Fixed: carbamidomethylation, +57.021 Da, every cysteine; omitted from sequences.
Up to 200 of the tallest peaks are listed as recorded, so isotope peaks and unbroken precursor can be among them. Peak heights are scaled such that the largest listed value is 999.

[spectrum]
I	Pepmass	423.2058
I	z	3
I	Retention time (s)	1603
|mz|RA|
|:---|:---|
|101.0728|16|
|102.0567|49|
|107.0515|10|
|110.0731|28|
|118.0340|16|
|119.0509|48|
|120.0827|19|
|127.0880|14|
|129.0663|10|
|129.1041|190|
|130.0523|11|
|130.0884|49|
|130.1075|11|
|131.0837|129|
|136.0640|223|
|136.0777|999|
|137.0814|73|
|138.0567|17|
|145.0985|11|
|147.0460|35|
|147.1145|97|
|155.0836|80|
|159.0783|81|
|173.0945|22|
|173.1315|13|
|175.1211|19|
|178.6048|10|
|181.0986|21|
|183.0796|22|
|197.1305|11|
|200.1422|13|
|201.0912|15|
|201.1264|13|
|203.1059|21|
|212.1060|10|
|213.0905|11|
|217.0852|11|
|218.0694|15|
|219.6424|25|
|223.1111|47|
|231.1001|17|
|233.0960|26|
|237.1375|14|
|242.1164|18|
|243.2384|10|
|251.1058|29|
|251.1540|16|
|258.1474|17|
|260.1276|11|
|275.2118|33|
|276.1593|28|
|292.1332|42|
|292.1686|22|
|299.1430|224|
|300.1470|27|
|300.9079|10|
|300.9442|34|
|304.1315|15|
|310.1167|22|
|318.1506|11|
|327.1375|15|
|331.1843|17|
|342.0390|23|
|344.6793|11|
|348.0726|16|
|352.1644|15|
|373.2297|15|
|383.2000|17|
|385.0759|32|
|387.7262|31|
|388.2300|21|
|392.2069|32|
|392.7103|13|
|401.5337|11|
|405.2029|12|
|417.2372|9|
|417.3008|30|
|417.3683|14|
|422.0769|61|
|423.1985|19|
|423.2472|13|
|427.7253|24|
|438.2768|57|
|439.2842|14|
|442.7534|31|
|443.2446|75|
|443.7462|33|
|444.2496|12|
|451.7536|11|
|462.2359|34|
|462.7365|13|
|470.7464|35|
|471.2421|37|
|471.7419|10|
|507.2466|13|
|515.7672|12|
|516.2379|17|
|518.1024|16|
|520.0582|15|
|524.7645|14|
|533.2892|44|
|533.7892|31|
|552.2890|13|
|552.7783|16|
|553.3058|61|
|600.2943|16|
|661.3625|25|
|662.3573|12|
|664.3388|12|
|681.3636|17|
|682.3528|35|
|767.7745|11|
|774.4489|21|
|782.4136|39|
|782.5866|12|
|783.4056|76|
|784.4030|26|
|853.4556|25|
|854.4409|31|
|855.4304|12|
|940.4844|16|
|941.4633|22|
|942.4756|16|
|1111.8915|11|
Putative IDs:
1. YYSATEN(+0.98)YKK (high)
Mods: deamidation on N7 | Theoretical neutral mass: 1266.5768 Da | Precursor mass error: +14.8 ppm | Bond coverage: 9 of 9 | Organism: Carnobacterium maltaromaticum | Precursor neutral mass: 1266.596 Da
Peaks accounted for: 102.0567: imm. E, 129.1041: y1-H2O, 130.0884: y1-NH3, 130.1075: y1-H2O isotope, 131.0837: internal SA-CO, 136.0777: imm. Y, 137.0814: imm. Y isotope, 145.0985: internal AT-CO, 147.1145: y1, 155.0836: internal AT-H2O, 159.0783: internal SA, 173.0945: internal AT, 203.1059: internal TE-CO, 213.0905: internal TE-H2O, 219.6424: y3++, 223.1111: internal YS-CO, 231.1001: internal TE, 233.0960: internal YS-H2O, 242.1164: internal SAT-H2O, 251.1058: internal YS, 260.1276: internal SAT, 275.2118: y2, 292.1686: internal YK, 299.1430: a2, 300.1470: a2 isotope, 327.1375: b2, 383.2000: y6-H2O++, 392.2069: y6++, 392.7103: y6++ isotope, 427.7253: y7++, 438.2768: y3, 439.2842: y3 isotope, 462.2359: y8-H2O++, 462.7365: y8-H2O++ isotope, 471.2421: y8++, 471.7419: y8++ isotope, 552.7783: y9++, 553.3058: y4, 664.3388: y5-H2O, 682.3528: y5, 783.4056: y6, 784.4030: y6 isotope, 854.4409: y7, 941.4633: y8

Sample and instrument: Sample conditions: material: bacterial cells; medium: meat simulation medium; time: exponential growth phase. The enzyme used for digestion was trypsin. Note that the data were acquired on Q Exactive HF-X with HCD fragmentation.